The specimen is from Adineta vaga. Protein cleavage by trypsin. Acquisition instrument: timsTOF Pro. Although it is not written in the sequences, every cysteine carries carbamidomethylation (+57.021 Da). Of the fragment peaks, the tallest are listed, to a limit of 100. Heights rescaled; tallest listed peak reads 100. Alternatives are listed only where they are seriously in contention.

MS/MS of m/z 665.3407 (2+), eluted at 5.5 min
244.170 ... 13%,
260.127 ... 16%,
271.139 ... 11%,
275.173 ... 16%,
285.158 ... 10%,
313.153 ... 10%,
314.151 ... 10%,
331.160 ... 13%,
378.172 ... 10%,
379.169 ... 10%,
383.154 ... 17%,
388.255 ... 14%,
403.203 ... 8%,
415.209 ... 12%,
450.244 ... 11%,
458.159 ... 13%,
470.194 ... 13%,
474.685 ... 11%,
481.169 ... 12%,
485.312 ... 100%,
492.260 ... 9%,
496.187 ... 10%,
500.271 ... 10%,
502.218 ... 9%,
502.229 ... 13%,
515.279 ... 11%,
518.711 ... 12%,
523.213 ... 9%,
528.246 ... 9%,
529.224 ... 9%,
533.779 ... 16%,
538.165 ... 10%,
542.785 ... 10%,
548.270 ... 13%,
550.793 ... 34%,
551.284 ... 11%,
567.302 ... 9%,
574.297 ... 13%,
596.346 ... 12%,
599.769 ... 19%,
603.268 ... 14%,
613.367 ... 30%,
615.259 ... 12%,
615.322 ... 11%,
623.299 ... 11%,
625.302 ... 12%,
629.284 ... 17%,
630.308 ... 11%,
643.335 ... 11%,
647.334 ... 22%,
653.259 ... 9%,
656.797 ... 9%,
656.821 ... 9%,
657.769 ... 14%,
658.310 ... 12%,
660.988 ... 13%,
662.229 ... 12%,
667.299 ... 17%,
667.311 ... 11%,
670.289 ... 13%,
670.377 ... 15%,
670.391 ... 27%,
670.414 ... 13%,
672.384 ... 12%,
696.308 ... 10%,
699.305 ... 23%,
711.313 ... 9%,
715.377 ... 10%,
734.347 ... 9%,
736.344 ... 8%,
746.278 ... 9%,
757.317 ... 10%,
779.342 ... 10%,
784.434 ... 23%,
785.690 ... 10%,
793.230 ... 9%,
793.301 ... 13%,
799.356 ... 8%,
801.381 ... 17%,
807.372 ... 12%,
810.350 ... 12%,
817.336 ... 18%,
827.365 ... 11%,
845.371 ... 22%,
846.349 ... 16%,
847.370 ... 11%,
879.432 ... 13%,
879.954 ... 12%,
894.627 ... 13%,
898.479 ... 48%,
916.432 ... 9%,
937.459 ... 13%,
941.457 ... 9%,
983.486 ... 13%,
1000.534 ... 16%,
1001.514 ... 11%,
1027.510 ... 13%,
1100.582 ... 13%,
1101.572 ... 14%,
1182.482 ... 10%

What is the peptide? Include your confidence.
TGATTNNGQPLQK (confidence 99%)

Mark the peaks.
{"275.173": "y2", "313.153": "b4-H2O", "331.160": "b4", "388.255": "y3", "485.312": "y4", "500.271": "y9^2+", "528.246": "b6-H2O", "529.224": "b6-NH3", "550.793": "y10^2+", "596.346": "y5-NH3", "613.367": "y5", "656.821": "precursor-NH3^2+", "670.391": "y6", "699.305": "b8-H2O", "784.434": "y7", "827.365": "b9-H2O", "845.371": "b9", "898.479": "y8", "1100.582": "y10"}

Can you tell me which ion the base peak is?
m/z: 485.312 | Ion: y4 | Description: the last 4 residues (PLQK), charge 1+

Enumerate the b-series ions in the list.
b4 and b9.

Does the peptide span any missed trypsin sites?
None were missed.